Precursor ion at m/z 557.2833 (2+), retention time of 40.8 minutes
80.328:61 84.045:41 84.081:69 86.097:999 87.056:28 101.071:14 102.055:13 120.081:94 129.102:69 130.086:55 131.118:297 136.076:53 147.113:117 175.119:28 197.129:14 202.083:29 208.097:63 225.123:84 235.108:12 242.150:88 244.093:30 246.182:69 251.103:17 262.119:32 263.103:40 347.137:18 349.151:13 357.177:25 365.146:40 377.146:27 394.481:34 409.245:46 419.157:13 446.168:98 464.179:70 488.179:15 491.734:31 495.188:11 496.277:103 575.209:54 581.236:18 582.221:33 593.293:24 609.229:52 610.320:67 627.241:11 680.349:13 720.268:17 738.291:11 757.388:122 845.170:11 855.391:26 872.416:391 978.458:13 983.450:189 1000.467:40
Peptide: LQDFNSYVK
ID confidence: confident, 99%
Chemical formula: C51H76N12O16; Monoisotopic mass: 1112.5502 Da; Precursor error: +1.6 ppm; Share of listed intensity explained: 78%; Bonds covered: 8 of 8; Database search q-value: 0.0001; Source protein: Acyl-coenzyme A thioesterase 8 (A0A5K4F0G6); Residues: 139-147; Species: Schistosoma mansoni
Fragment assignments: 84.05 (imm. Q-17), 84.08 (imm. K-17), 86.10 (imm. L/I), 87.06 (imm. N), 101.07 (imm. Q), 120.08 (imm. F), 129.10 (y1-18), 130.09 (y1-17), 136.08 (imm. Y), 147.11 (y1), 202.08 (NS internal), 225.12 (b2-17), 235.11 (DF-28 internal), 242.15 (b2), 244.09 (QD internal), 246.18 (y2), 251.10 (SY internal), 262.12 (FN internal), 263.10 (DF internal), 347.14 (NSY-18 internal), 349.15 (FNS internal), 357.18 (b3), 365.15 (NSY internal), 377.15 (DFN internal), 409.25 (y3), 464.18 (DFNS internal), 491.73 (y8-18(2+)), 496.28 (y4), 593.29 (y5-17), 610.32 (y5), 757.39 (y6), 855.39 (y7-17), 872.42 (y7), 983.45 (y8-17), 1000.47 (y8)

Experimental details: The material is from Schistosoma mansoni. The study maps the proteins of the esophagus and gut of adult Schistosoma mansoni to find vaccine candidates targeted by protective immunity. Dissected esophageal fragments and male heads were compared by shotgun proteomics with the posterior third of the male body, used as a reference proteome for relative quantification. Sample conditions: material: esophageal fragment; time: adult, 45 days after mouse infection. Digestion was done with trypsin.